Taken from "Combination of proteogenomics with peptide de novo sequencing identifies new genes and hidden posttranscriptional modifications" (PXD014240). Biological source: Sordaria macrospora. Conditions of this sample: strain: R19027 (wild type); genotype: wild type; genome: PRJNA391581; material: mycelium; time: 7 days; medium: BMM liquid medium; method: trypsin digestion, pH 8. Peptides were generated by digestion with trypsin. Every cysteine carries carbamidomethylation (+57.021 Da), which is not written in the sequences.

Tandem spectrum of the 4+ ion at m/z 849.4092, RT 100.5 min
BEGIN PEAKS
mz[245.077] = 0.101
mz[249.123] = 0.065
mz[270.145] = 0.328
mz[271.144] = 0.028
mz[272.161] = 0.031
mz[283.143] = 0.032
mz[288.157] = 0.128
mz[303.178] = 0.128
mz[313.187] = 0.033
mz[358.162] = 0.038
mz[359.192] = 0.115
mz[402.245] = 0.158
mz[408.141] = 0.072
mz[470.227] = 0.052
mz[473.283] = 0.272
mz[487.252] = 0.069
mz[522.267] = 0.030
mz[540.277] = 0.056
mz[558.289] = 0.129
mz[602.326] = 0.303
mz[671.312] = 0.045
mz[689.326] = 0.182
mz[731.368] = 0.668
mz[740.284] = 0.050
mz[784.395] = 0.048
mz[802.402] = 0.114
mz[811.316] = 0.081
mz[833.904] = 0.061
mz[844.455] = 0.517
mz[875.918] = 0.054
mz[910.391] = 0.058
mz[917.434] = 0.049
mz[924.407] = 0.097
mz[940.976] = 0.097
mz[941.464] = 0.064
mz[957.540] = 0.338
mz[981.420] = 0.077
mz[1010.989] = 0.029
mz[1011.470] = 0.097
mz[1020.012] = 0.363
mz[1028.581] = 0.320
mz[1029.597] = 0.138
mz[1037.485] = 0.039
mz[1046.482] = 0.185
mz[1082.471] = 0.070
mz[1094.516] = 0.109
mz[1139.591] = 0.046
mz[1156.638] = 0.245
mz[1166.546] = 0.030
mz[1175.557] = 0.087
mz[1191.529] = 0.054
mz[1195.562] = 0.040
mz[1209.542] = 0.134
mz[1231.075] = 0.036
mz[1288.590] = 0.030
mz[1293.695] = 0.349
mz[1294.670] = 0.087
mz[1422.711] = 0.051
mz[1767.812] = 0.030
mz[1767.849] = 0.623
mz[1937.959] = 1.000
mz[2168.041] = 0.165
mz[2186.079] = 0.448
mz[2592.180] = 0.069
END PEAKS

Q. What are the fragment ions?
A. 303.178: y2 +QR, 402.245: y3 +V, 473.283: y4 +A, 602.326: y5 +E, 731.368: y6 +E, 844.455: y7 +I, 957.540: y8 +L, 1028.581: y9 +A, 1156.638: y10 +Q, 1293.695: y11 +H, 1422.711: y12 +E, 833.904: y14++ +DE, 1767.849: y15 +T, 940.976: y16++ +I, 1937.959: y17 +G, 1020.012: y18++ +T, 2186.079: y19 +F, 288.157: b3 +SSL, 359.192: b4 +A, 487.252: b5 +Q, 558.289: b6 +A, 689.326: b7 +M, 802.402: b8 +I, 917.434: b9 +D, 1046.482: b10 +E, 1209.542: b11 +Y, 1139.591: y10-NH3, 875.918: y15-NH3++, 1010.989: y18-H2O++, 2168.041: y19-H2O, 1166.546: y20-NH3++, 1231.075: y21-NH3++, 1288.590: y22-NH3++, 270.145: b3-H2O, 470.227: b5-NH3, 540.277: b6-H2O, 671.312: b7-H2O, 784.395: b8-H2O, 1191.529: b11-H2O, 245.077: internal DE, 249.123: internal FT, 272.161: internal SLA, 313.187: internal LAQ, 358.162: internal IDE, 408.141: internal DEY

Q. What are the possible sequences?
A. SSLAQAMIDEYFTGITDEEHQALIEEAVQR
Chance of being right: 0.99

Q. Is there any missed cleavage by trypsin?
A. No, none.

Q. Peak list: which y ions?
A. y2, y3, y4, y5, y6, y7, y8, y9, y10, y11, y12, y14, y15, y16, y17, y18 and y19.

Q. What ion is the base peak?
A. m/z 1937.959 is labelled y17, which refers to the last 17 residues (GITDEEHQALIEEAVQR), charge 1+.

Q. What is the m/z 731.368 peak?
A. The peak at m/z 731.368 belongs to y6, i.e. the last 6 residues (EEAVQR), charge 1+.